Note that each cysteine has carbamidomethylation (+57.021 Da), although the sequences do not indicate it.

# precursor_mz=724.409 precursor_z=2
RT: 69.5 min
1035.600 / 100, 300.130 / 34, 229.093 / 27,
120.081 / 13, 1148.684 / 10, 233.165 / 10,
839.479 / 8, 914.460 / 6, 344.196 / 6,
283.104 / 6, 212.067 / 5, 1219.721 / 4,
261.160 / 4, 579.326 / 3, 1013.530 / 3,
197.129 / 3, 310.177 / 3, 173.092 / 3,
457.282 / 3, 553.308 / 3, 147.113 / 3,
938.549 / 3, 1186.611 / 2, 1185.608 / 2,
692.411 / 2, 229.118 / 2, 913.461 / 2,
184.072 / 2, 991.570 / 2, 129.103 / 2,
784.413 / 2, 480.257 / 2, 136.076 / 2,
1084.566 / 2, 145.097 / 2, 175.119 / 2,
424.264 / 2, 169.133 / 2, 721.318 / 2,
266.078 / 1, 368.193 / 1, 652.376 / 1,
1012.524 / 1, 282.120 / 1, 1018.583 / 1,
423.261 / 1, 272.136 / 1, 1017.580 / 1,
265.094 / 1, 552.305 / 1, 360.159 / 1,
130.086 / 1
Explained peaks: 175.119 is y1 +R, 480.257 is y4 +GTF, 579.326 is y5 +V, 692.411 is y6 +I, 839.479 is y7 +F, 938.549 is y8 +V, 1035.600 is y9 +P, 1148.684 is y10 +L, 1219.721 is y11 +A, 229.093 is b2 +NN, 300.130 is b3 +A, 1018.583 is y9-NH3, 212.067 is b2-NH3, 282.120 is b3-H2O, 283.104 is b3-NH3, 272.136 is a3, 169.133 is int. PV-CO, 197.129 is int. PV, 233.165 is int. FI-CO, 261.160 is int. FI, 344.196 is int. PVF, 457.282 is int. LPVF, 120.081 is imm(F)
Assignment: NNALPVFIVGTFR
Reliability: high
Alternatives: none found
PTMs: none; Molecular formula: C68H106N18O17; Monoisotopic mass: 1446.7983 Da; Intensity explained: 81%; Cleavages seen: 9 of 12; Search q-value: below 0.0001; Precursor neutral mass: 1446.803 Da; Stretches of unproven order: G10-F12

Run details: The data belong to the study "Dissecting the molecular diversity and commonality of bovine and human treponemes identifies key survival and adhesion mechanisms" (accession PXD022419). Conditions of this sample: organism: Treponema phagedenis; material: cell pellet. Protease: trypsin. Acquired on Q Exactive.